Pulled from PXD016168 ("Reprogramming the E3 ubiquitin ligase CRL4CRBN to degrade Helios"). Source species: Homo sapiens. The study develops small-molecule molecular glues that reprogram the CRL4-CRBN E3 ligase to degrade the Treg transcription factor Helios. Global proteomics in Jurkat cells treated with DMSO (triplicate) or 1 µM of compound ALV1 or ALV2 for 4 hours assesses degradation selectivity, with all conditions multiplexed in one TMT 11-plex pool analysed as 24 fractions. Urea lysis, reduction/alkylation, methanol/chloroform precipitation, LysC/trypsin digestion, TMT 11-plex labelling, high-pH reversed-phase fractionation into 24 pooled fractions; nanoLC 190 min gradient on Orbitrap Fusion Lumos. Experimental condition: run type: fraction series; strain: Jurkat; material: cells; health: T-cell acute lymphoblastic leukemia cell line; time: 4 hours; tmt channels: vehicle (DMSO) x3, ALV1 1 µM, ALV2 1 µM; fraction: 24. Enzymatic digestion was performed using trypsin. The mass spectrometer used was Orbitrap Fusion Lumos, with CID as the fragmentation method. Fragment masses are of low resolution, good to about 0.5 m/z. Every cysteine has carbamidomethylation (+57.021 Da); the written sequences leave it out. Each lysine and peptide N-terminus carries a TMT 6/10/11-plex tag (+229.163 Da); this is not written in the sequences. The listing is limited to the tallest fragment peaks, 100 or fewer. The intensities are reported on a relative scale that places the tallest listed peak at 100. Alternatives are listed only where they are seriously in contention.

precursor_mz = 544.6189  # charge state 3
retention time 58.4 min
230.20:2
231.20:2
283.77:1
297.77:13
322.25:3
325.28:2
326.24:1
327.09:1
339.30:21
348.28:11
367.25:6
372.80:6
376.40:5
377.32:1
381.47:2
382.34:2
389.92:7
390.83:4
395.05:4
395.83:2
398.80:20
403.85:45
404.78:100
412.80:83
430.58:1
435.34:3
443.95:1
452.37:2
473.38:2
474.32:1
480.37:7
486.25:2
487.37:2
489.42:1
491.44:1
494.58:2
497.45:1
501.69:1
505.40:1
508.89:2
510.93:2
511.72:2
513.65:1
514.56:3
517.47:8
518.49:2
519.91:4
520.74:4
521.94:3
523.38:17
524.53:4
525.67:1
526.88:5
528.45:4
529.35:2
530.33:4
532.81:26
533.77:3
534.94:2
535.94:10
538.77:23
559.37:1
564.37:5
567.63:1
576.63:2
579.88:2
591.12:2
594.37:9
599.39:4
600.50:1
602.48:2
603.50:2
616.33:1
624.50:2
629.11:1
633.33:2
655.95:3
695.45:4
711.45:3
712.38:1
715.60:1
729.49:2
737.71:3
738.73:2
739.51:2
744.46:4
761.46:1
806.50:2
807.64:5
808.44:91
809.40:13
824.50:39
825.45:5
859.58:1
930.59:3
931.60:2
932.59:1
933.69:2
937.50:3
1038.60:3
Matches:
* HLNTEPM(ox)EIFR | 99%
Monoisotopic mass: 1630.8340 Da
Matched intensity: 68%
Species: Homo sapiens
Interpreted peaks: 404.78: y6^2+, 808.44: y6, 412.80: b5^2+, 403.85: b5-18^2+, 824.50: b5, 538.77: parent-18^3+, 339.30: a1, 809.40: y6 M+1, 297.77: b3^2+, 348.28: b4^2+, 594.37: b3, 480.37: b2, 367.25: b1, 564.37: y4, 825.45: b5 M+1, 599.39: b8^2+, 695.45: b4, 519.91: y8^2+, 655.95: b9^2+, 435.34: y3, 711.45: y5, 1038.60: y8, 937.50: y7, 322.25: y2, 806.50: b5-18, 712.38: y5 M+1